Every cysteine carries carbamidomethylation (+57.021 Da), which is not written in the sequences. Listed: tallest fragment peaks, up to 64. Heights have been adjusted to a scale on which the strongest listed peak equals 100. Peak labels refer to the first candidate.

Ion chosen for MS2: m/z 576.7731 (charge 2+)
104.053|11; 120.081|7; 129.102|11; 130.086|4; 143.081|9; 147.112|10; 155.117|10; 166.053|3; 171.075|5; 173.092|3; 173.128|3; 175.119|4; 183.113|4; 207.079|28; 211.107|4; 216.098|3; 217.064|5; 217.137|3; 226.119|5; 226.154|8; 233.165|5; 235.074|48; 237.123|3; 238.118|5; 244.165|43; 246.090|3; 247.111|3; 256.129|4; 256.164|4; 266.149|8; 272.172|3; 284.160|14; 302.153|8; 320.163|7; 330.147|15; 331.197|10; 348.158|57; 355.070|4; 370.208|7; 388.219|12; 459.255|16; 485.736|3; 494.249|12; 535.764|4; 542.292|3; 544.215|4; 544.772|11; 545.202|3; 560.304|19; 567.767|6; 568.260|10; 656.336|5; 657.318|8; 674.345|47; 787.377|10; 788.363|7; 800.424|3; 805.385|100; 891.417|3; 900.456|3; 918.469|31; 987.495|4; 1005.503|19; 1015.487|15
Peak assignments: 805.385 [y8], 348.158 [b3], 235.074 [b2], 674.345 [y7], 244.165 [y2], 918.469 [y9], 207.079 [a2], 1005.503 [y10], 560.304 [y6], 459.255 [y5], 330.147 [b3-H2O], 284.160 [b3-CH4SO], 388.219 [y4], 494.249 [y10-H2O^2], 104.053 [imm(M)], 129.102 [y1-H2O], 544.772 [precursor-CH4SO^2], 787.377 [y8-H2O], 331.197 [y3], 568.260 [precursor-NH3^2], 147.112 [y1], 226.154 [y2-H2O], 657.318 [y7-NH3], 788.363 [y8-NH3], 320.163 [a3], 370.208 [y4-H2O], 567.767 [precursor-H2O^2], 656.336 [y7-H2O], 171.075 [b2-CH4SO], 217.064 [b2-H2O], 987.495 [y10-H2O], 130.086 [y1-NH3], 246.090 [internal MN], 173.092 [internal TA], 900.456 [y9-H2O], 542.292 [y6-H2O], 216.098 [internal NT]
Best match: M(+15.99)SIMNTAGSPK [confident]
Bonds covered: 10 of 10
Order taken from the database: none

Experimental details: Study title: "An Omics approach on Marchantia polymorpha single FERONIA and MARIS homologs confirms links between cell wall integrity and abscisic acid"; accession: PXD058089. The sample was sourced from Marchantia polymorpha. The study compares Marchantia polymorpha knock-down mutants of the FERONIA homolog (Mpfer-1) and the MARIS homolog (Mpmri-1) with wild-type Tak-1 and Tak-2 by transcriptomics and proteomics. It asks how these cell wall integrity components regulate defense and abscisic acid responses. Recorded for this sample: run type: fraction series; material: thallus with rhizoids; pooled conditions: Tak-1, Tak-2, Mpfer-1, Mpmri-1; extract: strong cation exchange fractionation; fraction: SCX fraction 5. Protease: trypsin. Fragment spectra were generated by HCD and measured on Q Exactive Plus.